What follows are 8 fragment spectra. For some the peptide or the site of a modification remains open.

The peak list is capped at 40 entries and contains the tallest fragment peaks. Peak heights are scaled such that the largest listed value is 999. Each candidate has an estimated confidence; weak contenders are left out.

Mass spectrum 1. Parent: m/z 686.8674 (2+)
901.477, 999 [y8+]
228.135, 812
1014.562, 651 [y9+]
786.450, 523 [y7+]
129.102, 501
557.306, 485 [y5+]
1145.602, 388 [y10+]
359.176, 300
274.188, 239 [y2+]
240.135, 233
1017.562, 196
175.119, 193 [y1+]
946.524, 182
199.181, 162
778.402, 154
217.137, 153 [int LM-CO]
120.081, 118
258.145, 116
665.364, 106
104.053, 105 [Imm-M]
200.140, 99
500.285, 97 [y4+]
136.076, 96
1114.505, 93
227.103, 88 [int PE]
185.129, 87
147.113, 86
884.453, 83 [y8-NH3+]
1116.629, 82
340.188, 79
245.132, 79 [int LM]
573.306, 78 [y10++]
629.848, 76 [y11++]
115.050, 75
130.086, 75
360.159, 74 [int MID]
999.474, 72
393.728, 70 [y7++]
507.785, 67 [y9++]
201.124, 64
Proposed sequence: [+42.0106]-ALMIDTKGPEVR selected as M+1, probability 99%
PTMs: acetylation on the N-terminus
Formula: C59H102N16O19S
Calculated mass: 1370.7228 Da
Intensity explained: 54%
Precursor neutral mass: 1371.720 Da (M+1 peak)

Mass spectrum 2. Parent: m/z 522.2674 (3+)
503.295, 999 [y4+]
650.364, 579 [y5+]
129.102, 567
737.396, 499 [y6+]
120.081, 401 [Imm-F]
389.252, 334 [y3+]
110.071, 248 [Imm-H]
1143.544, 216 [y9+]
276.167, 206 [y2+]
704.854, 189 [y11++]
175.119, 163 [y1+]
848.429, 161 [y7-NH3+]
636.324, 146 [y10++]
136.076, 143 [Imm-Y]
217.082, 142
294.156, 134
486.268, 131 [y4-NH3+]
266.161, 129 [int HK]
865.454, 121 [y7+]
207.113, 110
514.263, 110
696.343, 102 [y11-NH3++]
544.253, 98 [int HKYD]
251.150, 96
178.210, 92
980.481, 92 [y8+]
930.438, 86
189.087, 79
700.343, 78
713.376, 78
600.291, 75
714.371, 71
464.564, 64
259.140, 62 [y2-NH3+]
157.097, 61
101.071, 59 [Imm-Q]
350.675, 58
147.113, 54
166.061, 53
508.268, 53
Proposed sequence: [+42.0106]-IHKYDQSFNLTR selected as M+1, probability 90%
PTMs: acetylation on the N-terminus
Formula: C70H106N20O21
Calculated mass: 1562.7841 Da
Intensity explained: 71%
Precursor neutral mass: 1563.780 Da (M+1 peak)

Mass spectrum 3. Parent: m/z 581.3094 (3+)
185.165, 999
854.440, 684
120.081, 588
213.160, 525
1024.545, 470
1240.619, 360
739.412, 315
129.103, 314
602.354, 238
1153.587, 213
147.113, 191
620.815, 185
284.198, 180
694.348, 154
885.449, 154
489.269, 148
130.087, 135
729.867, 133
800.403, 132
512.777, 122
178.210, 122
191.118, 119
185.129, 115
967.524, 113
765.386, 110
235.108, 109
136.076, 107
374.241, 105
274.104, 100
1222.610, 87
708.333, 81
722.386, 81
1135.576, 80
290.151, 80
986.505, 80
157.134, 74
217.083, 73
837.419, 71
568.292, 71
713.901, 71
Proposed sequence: not identified
Precursor neutral mass: 1740.906 Da

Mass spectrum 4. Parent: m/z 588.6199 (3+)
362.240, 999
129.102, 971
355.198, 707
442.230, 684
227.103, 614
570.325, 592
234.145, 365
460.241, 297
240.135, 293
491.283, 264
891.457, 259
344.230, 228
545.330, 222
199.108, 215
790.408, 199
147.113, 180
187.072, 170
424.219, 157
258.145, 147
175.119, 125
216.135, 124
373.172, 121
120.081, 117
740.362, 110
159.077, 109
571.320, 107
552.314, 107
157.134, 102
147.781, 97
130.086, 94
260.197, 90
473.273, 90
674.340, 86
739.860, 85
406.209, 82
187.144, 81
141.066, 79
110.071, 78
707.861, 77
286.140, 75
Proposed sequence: unidentified
Precursor neutral mass: 1762.838 Da

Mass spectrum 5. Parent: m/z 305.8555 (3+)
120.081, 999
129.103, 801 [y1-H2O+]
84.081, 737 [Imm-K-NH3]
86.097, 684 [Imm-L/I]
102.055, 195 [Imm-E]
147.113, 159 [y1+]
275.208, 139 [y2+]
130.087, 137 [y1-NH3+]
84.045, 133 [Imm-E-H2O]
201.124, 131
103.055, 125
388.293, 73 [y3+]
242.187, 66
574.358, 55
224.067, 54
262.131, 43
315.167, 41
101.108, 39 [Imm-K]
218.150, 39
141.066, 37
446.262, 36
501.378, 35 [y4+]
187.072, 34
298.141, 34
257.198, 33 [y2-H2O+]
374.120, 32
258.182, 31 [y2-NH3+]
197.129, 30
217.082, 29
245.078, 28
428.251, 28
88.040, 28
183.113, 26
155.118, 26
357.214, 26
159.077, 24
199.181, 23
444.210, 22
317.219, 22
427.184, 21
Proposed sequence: [+42.0106]-LEELIKK selected as M+1, probability 90%
PTMs: acetylation on the N-terminus
Formula: C42H75N9O13
Calculated mass: 913.5484 Da
Intensity explained: 61%
Precursor neutral mass: 914.545 Da (M+1 peak)

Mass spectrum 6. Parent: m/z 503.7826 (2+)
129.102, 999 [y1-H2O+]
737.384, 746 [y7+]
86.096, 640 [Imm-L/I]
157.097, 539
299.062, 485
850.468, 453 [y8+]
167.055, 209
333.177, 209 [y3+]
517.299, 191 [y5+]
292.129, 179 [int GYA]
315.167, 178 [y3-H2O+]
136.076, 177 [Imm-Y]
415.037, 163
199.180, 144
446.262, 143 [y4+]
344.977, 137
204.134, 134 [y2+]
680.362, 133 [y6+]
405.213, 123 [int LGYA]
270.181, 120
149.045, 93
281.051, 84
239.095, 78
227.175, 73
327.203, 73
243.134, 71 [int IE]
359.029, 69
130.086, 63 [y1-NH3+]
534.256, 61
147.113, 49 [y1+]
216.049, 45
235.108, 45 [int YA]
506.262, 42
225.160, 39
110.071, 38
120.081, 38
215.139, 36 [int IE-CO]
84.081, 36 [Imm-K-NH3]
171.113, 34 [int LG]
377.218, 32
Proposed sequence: [+42.0106]-ILGYAIEGK selected as M+1, probability 90%
PTMs: acetylation on the N-terminus
Formula: C47H76N10O14
Calculated mass: 1004.5542 Da
Intensity explained: 64%
Precursor neutral mass: 1005.551 Da (M+1 peak)

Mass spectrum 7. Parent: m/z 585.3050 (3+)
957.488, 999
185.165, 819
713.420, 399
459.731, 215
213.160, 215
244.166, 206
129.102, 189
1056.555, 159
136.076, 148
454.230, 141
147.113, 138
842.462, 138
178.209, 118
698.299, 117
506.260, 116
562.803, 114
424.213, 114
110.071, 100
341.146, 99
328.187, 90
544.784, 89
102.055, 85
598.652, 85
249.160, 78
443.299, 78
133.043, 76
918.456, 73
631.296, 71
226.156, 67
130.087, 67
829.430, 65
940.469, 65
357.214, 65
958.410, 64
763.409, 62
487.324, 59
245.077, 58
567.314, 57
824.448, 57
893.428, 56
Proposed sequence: no peptide assigned
Precursor neutral mass: 1752.893 Da

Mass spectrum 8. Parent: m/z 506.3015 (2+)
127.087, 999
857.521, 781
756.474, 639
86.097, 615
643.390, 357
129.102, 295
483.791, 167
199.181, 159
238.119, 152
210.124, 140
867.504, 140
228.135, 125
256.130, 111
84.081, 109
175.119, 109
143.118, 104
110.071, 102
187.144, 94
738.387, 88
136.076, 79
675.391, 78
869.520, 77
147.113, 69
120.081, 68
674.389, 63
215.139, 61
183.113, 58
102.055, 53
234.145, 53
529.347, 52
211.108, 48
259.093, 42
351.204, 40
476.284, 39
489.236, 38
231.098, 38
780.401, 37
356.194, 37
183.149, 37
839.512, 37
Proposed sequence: unknown
Precursor neutral mass: 1010.588 Da

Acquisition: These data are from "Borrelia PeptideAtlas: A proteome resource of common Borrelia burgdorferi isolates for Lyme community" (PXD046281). Material from Borreliella burgdorferi was analysed.